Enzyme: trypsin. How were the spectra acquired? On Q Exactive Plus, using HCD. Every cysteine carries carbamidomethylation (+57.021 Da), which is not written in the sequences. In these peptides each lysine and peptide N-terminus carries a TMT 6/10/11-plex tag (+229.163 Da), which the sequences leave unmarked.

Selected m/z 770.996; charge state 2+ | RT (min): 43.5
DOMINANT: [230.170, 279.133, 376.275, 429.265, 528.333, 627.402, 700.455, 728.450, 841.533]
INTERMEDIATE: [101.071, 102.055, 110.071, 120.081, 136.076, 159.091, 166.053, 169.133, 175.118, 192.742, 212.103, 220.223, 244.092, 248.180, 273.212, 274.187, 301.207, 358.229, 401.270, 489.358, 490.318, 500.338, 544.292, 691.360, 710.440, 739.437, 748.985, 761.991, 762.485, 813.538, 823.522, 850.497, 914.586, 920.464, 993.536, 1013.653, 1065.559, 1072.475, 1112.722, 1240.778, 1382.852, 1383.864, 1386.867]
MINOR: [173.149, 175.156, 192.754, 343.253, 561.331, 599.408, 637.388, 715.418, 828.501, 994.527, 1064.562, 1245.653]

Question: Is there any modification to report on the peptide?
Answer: No, none.

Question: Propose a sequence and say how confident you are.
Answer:
#1 AGAVVTLPLNK, probability 0.99

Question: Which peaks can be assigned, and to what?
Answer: y4 700.455 | cleaved tag 230.170 | y1 376.275 | b4 528.333 | b5 627.402 | b7 841.533 | b6 728.450 | b3 429.265 | y6 914.586 | b1 301.207 | y2 490.318 | y7 1013.653 | b7-H2O 823.522 | y5 813.538 | precursor-NH3^2 762.485 | b2 358.229 | precursor-H2O^2 761.991 | a1 273.212 | y10 1240.778 | y8 1112.722 | b6-H2O 710.440 | a4 500.338 | a3 401.270 | a5 599.408